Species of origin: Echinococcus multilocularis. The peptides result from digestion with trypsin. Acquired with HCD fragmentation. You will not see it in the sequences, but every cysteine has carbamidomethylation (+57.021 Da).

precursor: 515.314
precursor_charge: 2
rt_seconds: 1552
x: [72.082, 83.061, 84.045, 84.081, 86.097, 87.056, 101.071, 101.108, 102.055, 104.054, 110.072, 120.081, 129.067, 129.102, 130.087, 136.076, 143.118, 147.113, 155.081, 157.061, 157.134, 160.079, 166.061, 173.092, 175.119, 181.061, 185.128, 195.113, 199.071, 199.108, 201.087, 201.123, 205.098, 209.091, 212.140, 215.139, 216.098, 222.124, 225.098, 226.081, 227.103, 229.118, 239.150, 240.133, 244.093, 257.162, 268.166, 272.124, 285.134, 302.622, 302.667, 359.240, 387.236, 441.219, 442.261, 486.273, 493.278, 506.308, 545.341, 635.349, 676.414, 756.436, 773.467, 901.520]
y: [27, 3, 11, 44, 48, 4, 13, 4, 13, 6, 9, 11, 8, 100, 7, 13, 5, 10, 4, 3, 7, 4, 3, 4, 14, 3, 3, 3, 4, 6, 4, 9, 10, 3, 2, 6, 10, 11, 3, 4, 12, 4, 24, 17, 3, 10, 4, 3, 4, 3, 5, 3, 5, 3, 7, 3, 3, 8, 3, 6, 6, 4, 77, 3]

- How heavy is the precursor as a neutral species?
  Taking the proton mass 1.00728 off the m/z and then multiplying by 2 gives 1028.613 Da.

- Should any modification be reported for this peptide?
  No, nothing to report.

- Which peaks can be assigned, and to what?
  175.12 y1
359.24 y3
506.31 y4
676.41 y6
773.47 y7
387.24 y7++
901.52 y8
257.16 b2
756.44 y7-NH3
239.15 b2-H2O
240.13 b2-NH3
101.11 a1
268.17 internal PGI
486.27 internal PGIFA
84.05 Imm-Q-NH3
84.08 Imm-K-NH3
86.10 Imm-L/I
101.07 Imm-Q
120.08 Imm-F

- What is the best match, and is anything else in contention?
  KQPGIFALR (99%)